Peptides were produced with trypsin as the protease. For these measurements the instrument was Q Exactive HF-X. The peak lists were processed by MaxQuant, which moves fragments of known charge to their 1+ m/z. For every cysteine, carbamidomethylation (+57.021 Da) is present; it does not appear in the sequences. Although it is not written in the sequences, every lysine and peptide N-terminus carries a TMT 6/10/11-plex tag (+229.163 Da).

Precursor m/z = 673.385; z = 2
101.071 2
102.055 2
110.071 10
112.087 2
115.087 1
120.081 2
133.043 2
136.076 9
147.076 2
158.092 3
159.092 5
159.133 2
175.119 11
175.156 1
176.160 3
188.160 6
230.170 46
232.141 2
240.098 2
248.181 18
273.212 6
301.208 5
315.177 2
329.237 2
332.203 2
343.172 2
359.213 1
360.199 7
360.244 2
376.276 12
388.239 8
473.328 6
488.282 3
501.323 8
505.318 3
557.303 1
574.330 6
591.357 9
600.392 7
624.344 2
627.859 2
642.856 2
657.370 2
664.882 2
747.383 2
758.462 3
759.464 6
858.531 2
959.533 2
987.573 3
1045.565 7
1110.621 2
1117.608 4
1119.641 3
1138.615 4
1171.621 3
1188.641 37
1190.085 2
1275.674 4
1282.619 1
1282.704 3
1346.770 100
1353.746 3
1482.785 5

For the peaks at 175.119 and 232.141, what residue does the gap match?
The gap amounts to 57.022; the matching residue is glycine (G) at residue mass 57.021.

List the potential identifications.
ASIVTGVEQGR
Assignment confidence: confident

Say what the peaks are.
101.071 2 immonium Q
102.055 2 immonium E
110.071 10 ?
112.087 2 immonium R-NH3
115.087 1 ?
120.081 2 ?
133.043 2 ?
136.076 9 ?
147.076 2 ?
158.092 3 y1-NH3
159.092 5 ?
159.133 2 ?
175.119 11 y1
175.156 1 ?
176.160 3 ?
188.160 6 ?
230.170 46 intact tag
232.141 2 y2
240.098 2 ?
248.181 18 ?
273.212 6 a1
301.208 5 b1
315.177 2 ?
329.237 2 ?
332.203 2 ?
343.172 2 y3-NH3
359.213 1 ?
360.199 7 y3
360.244 2 a2
376.276 12 ?
388.239 8 b2
473.328 6 a3
488.282 3 ?
501.323 8 b3
505.318 3 ?
557.303 1 ?
574.330 6 ?
591.357 9 ?
600.392 7 b4
624.344 2 ?
627.859 2 ?
642.856 2 ?
657.370 2 ?
664.882 2 ?
747.383 2 ?
758.462 3 b6
759.464 6 ?
858.531 2 ?
959.533 2 ?
987.573 3 ?
1045.565 7 y10
1110.621 2 ?
1117.608 4 ?
1119.641 3 ?
1138.615 4 ?
1171.621 3 ?
1188.641 37 ?
1190.085 2 ?
1275.674 4 ?
1282.619 1 ?
1282.704 3 ?
1346.770 100 ?
1353.746 3 ?
1482.785 5 ?

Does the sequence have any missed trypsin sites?
Count: 0.

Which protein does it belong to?
Potassium-transporting ATPase alpha chain 1 (ATP4A, P20648), residues 767 to 777.

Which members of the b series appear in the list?
b1, b2, b3, b4 and b6.